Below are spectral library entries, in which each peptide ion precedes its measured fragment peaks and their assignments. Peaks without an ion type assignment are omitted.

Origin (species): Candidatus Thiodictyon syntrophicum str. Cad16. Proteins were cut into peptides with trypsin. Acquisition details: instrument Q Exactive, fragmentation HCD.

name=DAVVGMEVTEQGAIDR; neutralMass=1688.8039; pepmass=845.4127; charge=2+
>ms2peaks
159.077 8.37 (a2), 171.113 9.77 (internal-AV), 175.119 29.05 (y1), 187.071 46.02 (b2),
258.145 6.30 (a3), 286.140 87.11 (b3), 290.147 6.74 (y2), 403.230 6.30 (y3),
417.180 8.71 (internal-VGME), 474.267 6.22 (y4), 531.289 10.53 (y5), 573.272 5.63 (b6),
659.346 27.54 (y6), 788.389 19.42 (y7), 889.437 79.79 (y8), 988.506 49.41 (y9),
1099.540 5.66 (y10-18), 1117.552 52.83 (y10), 1248.592 23.82 (y11), 1305.612 100.00 (y12),
1404.680 38.13 (y13)
Posterior probability: 99%

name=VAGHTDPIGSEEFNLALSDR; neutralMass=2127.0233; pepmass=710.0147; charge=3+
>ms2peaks
120.081 43.51 (Imm-F), 157.133 7.14 (internal-LA-28), 175.119 51.27 (y1), 183.149 7.60 (internal-PI-28),
185.128 7.59 (internal-LA), 211.144 3.85 (internal-PI), 262.118 7.32 (internal-FN), 326.169 7.21 (internal-DPI),
377.178 44.36 (y3), 411.161 5.59 (internal-GHTD), 490.261 73.05 (y4), 523.748 7.28 (b11-18^2+),
561.298 100.00 (y5), 581.267 42.04 (b6), 674.381 46.04 (y6), 678.315 26.81 (b7),
788.424 53.56 (y7), 791.405 27.49 (b8), 848.424 8.77 (b9), 917.443 8.01 (b10-18),
918.465 8.31 (y8-17), 935.491 41.50 (y8), 1193.547 35.84 (b12), 1337.634 9.16 (y12)
Posterior probability: 99%